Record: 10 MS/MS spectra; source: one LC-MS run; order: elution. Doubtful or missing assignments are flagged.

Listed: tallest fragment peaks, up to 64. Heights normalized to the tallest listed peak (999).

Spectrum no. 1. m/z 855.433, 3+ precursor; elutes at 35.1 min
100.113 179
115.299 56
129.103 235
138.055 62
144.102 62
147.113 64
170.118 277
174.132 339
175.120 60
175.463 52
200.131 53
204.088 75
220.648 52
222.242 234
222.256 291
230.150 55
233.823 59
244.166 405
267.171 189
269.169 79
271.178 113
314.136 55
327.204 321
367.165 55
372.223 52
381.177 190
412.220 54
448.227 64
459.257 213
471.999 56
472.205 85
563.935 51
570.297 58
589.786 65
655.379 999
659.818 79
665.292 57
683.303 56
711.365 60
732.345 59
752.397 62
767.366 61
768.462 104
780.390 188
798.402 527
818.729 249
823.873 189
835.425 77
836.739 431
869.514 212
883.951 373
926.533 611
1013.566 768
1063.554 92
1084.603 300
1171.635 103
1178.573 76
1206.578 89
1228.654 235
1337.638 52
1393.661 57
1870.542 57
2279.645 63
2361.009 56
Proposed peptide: PTKPESASPPADGTGSASGTLPVSQPK, 99%
Formula: C109H178N30O41; Bond coverage: 18 of 26; Protein match: Ubiquitin carboxyl-terminal hydrolase 10 (USP10, Q14694); Protein positions: 314-340; Order not fixed by the main ion series: P1-K3, P4-A7, P10-A11, G13-T14, P22-V23
Fragment assignments:
129.103	y1-H2O
147.113	y1
230.150	int(TK)
244.166	y2
314.136	int(PES)
327.204	b3
372.223	y3
381.177	int(PPAD)
412.220	int(PVSQ)
448.227	b9++
459.257	y4
472.205	int(PESAS)
589.786	b12++
655.379	y6
659.818	b14-H2O++
711.365	b7
732.345	b16-NH3++
767.366	b17-H2O++
768.462	y7
780.390	b8-H2O
798.402	b8
835.425	y18++
869.514	y8
883.951	y19++
926.533	y9
1013.566	y10
1063.554	b11
1084.603	y11
1171.635	y12
1178.573	b12
1228.654	y13
1393.661	b15

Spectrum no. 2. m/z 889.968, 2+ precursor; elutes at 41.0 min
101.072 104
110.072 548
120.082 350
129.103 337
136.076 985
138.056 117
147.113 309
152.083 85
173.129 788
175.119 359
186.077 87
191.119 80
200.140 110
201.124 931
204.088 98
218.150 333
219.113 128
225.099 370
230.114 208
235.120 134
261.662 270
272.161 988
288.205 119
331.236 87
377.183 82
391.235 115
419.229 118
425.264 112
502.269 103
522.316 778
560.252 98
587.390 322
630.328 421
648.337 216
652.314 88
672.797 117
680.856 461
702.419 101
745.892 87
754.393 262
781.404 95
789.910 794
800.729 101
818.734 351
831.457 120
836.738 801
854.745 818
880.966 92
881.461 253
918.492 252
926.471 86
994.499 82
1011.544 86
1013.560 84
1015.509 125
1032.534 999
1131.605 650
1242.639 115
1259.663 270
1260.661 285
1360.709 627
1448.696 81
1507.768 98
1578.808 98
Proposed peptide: TVAFTQVNSEDKGALAK, 99%
Formula: C77H127N21O27; Bond coverage: 13 of 16; Protein match: Large ribosomal subunit protein eL8 (RPL7A, P62424); Protein positions: 201-217; Order not fixed by the main ion series: T1-V2, K12-A14
Fragment assignments:
101.072	imm Q
120.082	imm F
129.103	y1-H2O
147.113	y1
173.129	a2
191.119	int(AF-CO)
200.140	y2-H2O
201.124	b2
218.150	y2
219.113	int(AF)
230.114	int(TQ)
272.161	b3
331.236	y3
377.183	int(FTQ)
391.235	a4
419.229	b4
502.269	b5-H2O
587.390	y6
630.328	y12++
648.337	b6
652.314	b12-NH3++
680.856	y13++
702.419	y7
754.393	y14++
781.404	b15++
789.910	y15++
831.457	y8
880.966	parent-H2O++
881.461	parent-NH3++
918.492	y9
1015.509	y10-NH3
1032.534	y10
1131.605	y11
1242.639	y12-NH3
1259.663	y12
1260.661	y12 M+1
1360.709	y13
1448.696	b14
1507.768	y14
1578.808	y15

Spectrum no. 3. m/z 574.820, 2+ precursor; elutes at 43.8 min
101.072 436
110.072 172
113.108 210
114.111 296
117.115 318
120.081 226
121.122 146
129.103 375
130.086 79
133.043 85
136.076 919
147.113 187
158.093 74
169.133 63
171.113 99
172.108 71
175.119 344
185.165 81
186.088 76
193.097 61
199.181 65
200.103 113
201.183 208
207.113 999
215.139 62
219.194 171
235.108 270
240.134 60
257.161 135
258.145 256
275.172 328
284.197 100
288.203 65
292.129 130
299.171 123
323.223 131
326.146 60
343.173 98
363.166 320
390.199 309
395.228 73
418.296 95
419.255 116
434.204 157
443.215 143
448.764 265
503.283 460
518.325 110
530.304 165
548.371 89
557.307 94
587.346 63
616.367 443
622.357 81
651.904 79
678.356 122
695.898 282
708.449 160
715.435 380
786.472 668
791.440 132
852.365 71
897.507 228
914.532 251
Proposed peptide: AYQAVILDQK, 99%
Formula: C52H85N13O16; Bond coverage: 8 of 9; Protein match: Villin-1 (VIL1, P09327); Protein positions: 460-469; Order not fixed by the main ion series: A1-Y2
Fragment assignments:
101.072	imm Q
129.103	y1-H2O
130.086	y1-NH3
136.076	imm Y
147.113	y1
171.113	int(AV)
172.108	int(QA-CO)
200.103	int(QA)
207.113	a2
235.108	b2
257.161	y2-H2O
258.145	y2-NH3
275.172	y2
284.197	int(AVI)
292.129	int(YQ)
299.171	int(QAV)
363.166	b3
390.199	y3
434.204	b4
448.764	y8-H2O++
503.283	y4
616.367	y5
715.435	y6
786.472	y7
897.507	y8-NH3
914.532	y8

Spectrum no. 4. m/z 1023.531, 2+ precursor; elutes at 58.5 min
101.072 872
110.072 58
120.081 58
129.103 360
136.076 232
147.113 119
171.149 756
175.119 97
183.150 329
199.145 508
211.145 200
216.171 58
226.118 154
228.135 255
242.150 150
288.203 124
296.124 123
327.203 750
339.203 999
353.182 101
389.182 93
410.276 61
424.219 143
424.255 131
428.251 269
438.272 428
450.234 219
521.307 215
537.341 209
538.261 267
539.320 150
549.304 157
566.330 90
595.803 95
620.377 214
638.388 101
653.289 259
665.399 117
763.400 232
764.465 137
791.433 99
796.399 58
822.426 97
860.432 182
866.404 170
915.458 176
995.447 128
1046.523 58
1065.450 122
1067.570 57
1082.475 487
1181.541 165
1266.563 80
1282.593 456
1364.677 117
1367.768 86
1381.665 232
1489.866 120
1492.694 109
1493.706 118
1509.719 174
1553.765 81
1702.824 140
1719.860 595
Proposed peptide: VVQPIQVTVSENVDNKNY, 99%
Formula: C89H144N24O31; Bond coverage: 14 of 17; Protein match: Low-density lipoprotein receptor-related protein 2 (LRP2, P98164); Protein positions: 4535-4552; Order not fixed by the main ion series: N12-V13, N17-Y18
Fragment assignments:
101.072	imm Q
136.076	imm Y
171.149	a2
183.150	int(PI-CO)
199.145	b2
211.145	int(PI)
226.118	int(QP)
228.135	int(VQ)
242.150	int(IQ)
296.124	y2
327.203	b3
339.203	int(QPI)
424.219	y3
424.255	b4
428.251	int(QVTV)
438.272	int(VQPI)
537.341	b5
538.261	y4
539.320	int(PIQVT)
638.388	int(PIQVTV)
653.289	y5
665.399	b6
764.465	b7
860.432	y15++
866.404	y7
915.458	y16-H2O++
995.447	y8
1065.450	y9-NH3
1082.475	y9
1181.541	y10
1282.593	y11
1381.665	y12
1492.694	y13-NH3
1493.706	y13-NH3 M+1
1509.719	y13
1702.824	y15-NH3
1719.860	y15

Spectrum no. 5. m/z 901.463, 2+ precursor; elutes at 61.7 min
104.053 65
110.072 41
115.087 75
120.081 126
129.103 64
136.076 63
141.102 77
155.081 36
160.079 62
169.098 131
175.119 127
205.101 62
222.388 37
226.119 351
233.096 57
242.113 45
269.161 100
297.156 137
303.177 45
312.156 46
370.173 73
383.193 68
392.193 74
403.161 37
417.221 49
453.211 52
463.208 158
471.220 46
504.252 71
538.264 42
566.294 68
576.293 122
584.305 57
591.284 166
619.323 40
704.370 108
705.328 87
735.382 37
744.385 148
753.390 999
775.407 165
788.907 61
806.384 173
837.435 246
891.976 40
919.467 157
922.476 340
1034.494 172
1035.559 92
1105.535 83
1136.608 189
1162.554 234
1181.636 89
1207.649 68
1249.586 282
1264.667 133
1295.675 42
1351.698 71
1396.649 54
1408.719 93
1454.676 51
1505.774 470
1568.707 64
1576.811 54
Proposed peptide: GAPAPGSGATIFALSSGQGR, 99%
Formula: C77H124N24O26; Bond coverage: 16 of 19; Protein match: 5-taurinomethyluridine-[tRNA] synthase subunit GTPB3, mitochondrial (GTPBP3, Q969Y2); Protein positions: 26-45; Order not fixed by the main ion series: G1-A2, G17-G19
Fragment assignments:
120.081	imm F
141.102	int(AP-CO)
155.081	int(PG)
169.098	int(AP)
175.119	y1
226.119	b3
242.113	int(PGS)
269.161	a4
297.156	b4
370.173	int(PGSGA)
417.221	y4
471.220	int(PGSGAT)
504.252	y5
538.264	b7
591.284	y6
704.370	y7
744.385	y16-H2O++
753.390	y16++
775.407	y8
788.907	y17++
837.435	y18++
922.476	y9
1035.559	y10
1136.608	y11
1207.649	y12
1264.667	y13
1351.698	y14
1408.719	y15
1505.774	y16
1576.811	y17

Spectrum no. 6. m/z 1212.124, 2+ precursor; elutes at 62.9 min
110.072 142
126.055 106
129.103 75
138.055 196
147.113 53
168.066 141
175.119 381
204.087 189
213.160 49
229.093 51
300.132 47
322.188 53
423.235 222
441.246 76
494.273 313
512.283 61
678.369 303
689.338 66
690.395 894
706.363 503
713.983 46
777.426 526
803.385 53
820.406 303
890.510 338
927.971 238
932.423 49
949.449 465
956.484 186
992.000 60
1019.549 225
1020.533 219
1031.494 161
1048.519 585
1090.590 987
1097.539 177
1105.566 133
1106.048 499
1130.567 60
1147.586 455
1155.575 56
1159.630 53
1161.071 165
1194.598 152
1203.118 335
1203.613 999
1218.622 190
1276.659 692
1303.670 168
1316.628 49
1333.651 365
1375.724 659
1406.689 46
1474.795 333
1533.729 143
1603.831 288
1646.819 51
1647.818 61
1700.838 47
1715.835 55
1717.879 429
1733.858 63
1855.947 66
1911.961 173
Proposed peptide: LVNNAGHNEVVADAELSPVATFR, 99%
Formula: C105H167N31O35; Bond coverage: 20 of 22; Protein match: 11-beta-hydroxysteroid dehydrogenase type 2 (HSD11B2, P80365); Protein positions: 164-186; Order not fixed by the main ion series: P18-V19
Fragment assignments:
110.072	imm H
175.119	y1
213.160	b2
229.093	int(NN)
300.132	int(NNA)
322.188	y2
423.235	y3
441.246	b4
494.273	y4
512.283	b5
678.369	a7
689.338	b7-NH3
690.395	y6
706.363	b7
777.426	y7
803.385	b8-NH3
820.406	b8
890.510	y8
927.971	y17++
932.423	b9-NH3
949.449	b9
956.484	y18++
992.000	y19++
1019.549	y9
1031.494	b10-NH3
1048.519	b10
1090.590	y10
1097.539	y21-NH3++
1106.048	y21++
1130.567	b11-NH3
1147.586	b11
1155.575	y22++
1203.118	parent-H2O++
1203.613	parent-NH3++
1218.622	b12
1276.659	y12
1316.628	b13-NH3
1333.651	b13
1375.724	y13
1474.795	y14
1533.729	b15
1603.831	y15
1646.819	b16
1647.818	b16 M+1
1700.838	y16-NH3
1715.835	b17-H2O
1717.879	y16
1733.858	b17
1911.961	y18

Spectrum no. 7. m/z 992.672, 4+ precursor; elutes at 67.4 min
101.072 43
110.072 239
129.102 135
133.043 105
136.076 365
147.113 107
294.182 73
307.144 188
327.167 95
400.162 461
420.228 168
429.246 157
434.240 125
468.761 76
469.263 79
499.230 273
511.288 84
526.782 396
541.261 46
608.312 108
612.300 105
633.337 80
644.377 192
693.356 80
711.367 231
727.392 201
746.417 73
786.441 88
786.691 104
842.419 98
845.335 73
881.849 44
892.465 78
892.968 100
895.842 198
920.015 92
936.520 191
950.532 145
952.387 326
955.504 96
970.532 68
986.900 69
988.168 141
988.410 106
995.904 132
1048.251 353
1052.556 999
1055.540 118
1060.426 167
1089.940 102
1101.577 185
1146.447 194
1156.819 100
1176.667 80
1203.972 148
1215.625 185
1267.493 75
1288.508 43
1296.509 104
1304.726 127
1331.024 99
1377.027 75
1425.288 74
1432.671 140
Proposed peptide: FHVHC(cam)YRC(cam)EDC(cam)GGLLSEGDNQ(deam)GC(cam)YPLDGHILC(cam)K, 45%; FHVHC(cam)YRC(cam)EDC(cam)GGLLSEGDN(deam)QGC(cam)YPLDGHILC(cam)K, 35%; FHVHC(cam)YRC(cam)EDC(cam)GGLLSEGDNQGC(cam)YPLDGHILC(cam)K picked at isotope +1, 5%
Protein match: Lipoma-preferred partner (LPP, Q93052); Protein positions: 562-594
Fragment assignments (first sequence):
110.072	imm H
129.102	y1-H2O
133.043	imm C(cam)
136.076	imm Y
147.113	y1
307.144	y2
420.228	y3
526.782	y9++
608.312	y10++
633.337	int(PLDGHI)
727.392	y6
842.419	y7
955.504	y8
988.168	parent-H2O++++
988.410	parent-NH3++++
1052.556	y9
1215.625	y10
1288.508	b22-NH3++
1377.027	b23++
1432.671	y12

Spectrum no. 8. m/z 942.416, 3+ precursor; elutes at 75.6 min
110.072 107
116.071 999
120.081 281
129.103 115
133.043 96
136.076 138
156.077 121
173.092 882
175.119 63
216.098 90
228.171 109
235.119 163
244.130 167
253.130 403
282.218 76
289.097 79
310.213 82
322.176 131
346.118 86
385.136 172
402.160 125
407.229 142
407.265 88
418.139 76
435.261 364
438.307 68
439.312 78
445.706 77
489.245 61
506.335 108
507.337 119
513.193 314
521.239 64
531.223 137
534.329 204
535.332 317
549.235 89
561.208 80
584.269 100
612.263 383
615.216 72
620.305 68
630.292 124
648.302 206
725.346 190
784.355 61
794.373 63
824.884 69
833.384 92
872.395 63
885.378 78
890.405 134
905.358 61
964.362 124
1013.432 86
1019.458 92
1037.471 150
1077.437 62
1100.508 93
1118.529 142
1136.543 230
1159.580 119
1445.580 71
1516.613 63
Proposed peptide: C(cam)STSLVGQGFVPDGDQVLC(cam)QGC(cam)SQAGP picked at isotope +1, 90%
Formula: C115H182N34O43S3; Bond coverage: 11 of 26; Protein match: Four and a half LIM domains protein 3 (FHL3, Q13643); Protein positions: 254-280; Order not fixed by the main ion series: C1-L5, G7-Q8, P12-V17, C19-Q24
Fragment assignments:
116.071	y1
120.081	imm F
133.043	a1
173.092	y2
216.098	int(SQ)
244.130	y3
289.097	int(C(cam)Q)
346.118	int(C(cam)QG)
385.136	int(PDGD)
418.139	b4-H2O
513.193	int(PDGDQ)
521.239	a5
531.223	b5-H2O
549.235	b5
612.263	int(PDGDQV)
620.305	a6
630.292	b6-H2O
648.302	b6
833.384	b8
872.395	b9-H2O
890.405	b9
964.362	y9
1019.458	b10-H2O
1037.471	b10
1077.437	y10
1118.529	b11-H2O
1136.543	b11

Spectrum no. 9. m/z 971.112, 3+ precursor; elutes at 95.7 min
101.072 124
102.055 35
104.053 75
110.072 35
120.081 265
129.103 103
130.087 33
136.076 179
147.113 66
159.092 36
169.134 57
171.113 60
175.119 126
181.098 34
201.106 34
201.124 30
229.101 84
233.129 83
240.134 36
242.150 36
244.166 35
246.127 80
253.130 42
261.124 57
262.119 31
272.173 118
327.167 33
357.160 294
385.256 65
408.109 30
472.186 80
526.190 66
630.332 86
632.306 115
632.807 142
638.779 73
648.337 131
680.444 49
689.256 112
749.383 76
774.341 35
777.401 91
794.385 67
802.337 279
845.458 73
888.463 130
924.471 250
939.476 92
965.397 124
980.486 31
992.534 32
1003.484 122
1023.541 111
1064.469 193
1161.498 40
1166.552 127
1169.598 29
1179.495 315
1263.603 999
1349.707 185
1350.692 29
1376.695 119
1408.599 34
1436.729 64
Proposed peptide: SDGHEYIYVDPMQLPYDSTWELPR, 99%
Formula: C132H187N31O42S; Bond coverage: 15 of 23; Protein match: Platelet-derived growth factor receptor beta (PDGFRB, P09619); Protein positions: 574-597; Order not fixed by the main ion series: S1-E5, M12-Q13, S18-E21
Fragment assignments:
101.072	imm Q
102.055	imm E
104.053	imm M
110.072	imm H
136.076	imm Y
159.092	imm W
175.119	y1
201.106	int(PM-CO)
229.101	int(PM)
233.129	int(PY-CO)
242.150	int(QL)
261.124	int(PY)
272.173	y2
357.160	int(PMQ)
385.256	y3
472.186	int(DPMQ)
526.190	b5
632.306	y10++
632.807	y10++ M+1
638.779	b11++
689.256	b6
774.341	a7
802.337	b7
888.463	y7
965.397	b8
1003.484	y8
1064.469	b9
1161.498	b10-H2O
1166.552	y9
1179.495	b10
1263.603	y10
1376.695	y11

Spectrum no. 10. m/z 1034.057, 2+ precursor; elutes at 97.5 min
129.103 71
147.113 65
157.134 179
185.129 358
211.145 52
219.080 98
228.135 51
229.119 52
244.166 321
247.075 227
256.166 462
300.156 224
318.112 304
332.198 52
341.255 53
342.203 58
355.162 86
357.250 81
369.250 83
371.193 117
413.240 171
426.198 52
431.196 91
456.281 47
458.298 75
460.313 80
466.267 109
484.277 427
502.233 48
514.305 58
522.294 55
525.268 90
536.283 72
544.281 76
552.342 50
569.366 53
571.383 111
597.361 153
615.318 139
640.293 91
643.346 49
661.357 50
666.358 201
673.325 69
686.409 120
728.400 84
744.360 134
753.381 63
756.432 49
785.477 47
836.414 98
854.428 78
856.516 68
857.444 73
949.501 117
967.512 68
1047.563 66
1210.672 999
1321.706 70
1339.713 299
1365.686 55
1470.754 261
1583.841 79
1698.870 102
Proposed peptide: ALALDLMEPEQAVDLTLPK, 99%
Formula: C92H155N21O30S; Bond coverage: 15 of 18; Protein match: X-ray repair cross-complementing protein 6 (XRCC6, P12956); Protein positions: 492-510; Order not fixed by the main ion series: A1-L2, P9-Q11
Fragment assignments:
129.103	y1-H2O
147.113	y1
157.134	a2
185.129	b2
211.145	int(LP)
229.119	int(LD)
244.166	y2
256.166	b3
300.156	int(ALD)
341.255	a4
342.203	int(LDL)
355.162	int(PEQ)
357.250	y3
369.250	b4
413.240	int(LALD)
426.198	int(PEQA)
456.281	a5
458.298	y4
466.267	b5-H2O
484.277	b5
525.268	int(PEQAV)
569.366	a6
571.383	y5
597.361	b6
640.293	int(PEQAVD)
661.357	y12-H2O++
686.409	y6
728.400	b7
785.477	y7
856.516	y8
857.444	b8
1210.672	y11
1321.706	y12-H2O
1339.713	y12
1470.754	y13
1583.841	y14
1698.870	y15

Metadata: Biological source: Homo sapiens. The sample: material: kidney tissue; method: LC-MS/MS, Q Exactive HF. Fragmentation technique: HCD.